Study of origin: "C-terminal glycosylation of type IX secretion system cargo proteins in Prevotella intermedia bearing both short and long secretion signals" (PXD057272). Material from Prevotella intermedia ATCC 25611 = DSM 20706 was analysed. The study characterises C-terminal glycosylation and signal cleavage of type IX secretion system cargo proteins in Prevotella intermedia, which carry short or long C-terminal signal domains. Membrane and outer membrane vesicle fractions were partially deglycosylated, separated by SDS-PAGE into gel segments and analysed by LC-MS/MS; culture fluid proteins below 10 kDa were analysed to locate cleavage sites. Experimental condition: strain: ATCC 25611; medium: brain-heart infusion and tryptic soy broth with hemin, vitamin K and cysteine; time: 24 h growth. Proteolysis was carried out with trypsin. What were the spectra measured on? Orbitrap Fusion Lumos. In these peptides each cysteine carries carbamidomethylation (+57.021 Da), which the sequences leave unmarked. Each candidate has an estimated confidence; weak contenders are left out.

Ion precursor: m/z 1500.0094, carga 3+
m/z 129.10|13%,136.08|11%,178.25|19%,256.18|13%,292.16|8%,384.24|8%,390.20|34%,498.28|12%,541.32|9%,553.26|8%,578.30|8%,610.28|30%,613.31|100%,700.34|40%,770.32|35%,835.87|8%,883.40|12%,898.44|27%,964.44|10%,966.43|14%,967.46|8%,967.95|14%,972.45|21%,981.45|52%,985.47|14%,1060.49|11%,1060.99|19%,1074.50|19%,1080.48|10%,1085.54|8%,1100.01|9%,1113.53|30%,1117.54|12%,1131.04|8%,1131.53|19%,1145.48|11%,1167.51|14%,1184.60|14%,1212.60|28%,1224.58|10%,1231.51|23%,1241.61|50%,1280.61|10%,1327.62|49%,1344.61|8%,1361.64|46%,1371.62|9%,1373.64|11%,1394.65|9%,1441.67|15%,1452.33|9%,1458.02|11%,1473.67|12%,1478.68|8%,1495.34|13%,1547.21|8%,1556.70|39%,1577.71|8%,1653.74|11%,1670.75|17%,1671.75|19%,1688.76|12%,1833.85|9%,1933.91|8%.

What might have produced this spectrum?
RVGANDSPTSQVDNDNKYWITQGQAM(ox)FNLSNM(ox)LCGYNEK (confidence 99%)

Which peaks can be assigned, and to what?
* 613.31 = b6
* 981.45 = b18++
* 1327.62 = b13
* 700.34 = b7
* 1556.70 = b15
* 770.32 = y6
* 390.20 = y3
* 610.28 = y5
* 1113.53 = b11
* 1212.60 = b12
* 898.44 = b9
* 1231.51 = y10
* 972.45 = b18-H2O++
* 1671.75 = b16 13C
* 1074.50 = b19++
* 1670.75 = b16
* 1441.67 = b14
* 1167.51 = y20-NH3++
* 985.47 = b10
* 1184.60 = a12
* 966.43 = y8-CH4SO
* 256.18 = b2
* 129.10 = y1-H2O
* 883.40 = y7
* 498.28 = b5
* 1373.64 = b25++
* 136.08 = Y immonium
* 1080.48 = y9-CH4SO
* 967.46 = b10-H2O
* 1131.04 = b20++
* 384.24 = b4
* 1478.68 = prec-CH4SO+++
* 1344.61 = y11
* 1577.71 = b28++
* 553.26 = y4
* 1085.54 = a11
* 835.87 = b16++

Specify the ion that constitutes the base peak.
The peak at m/z 613.31 belongs to b6, i.e. the first 6 residues (RVGAND), charge 1+.

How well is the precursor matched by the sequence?
m/z calculated: 1500.0093. Resulting error: +0.1 ppm.

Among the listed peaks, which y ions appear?
y3, y4, y5, y6, y7, y10 and y11.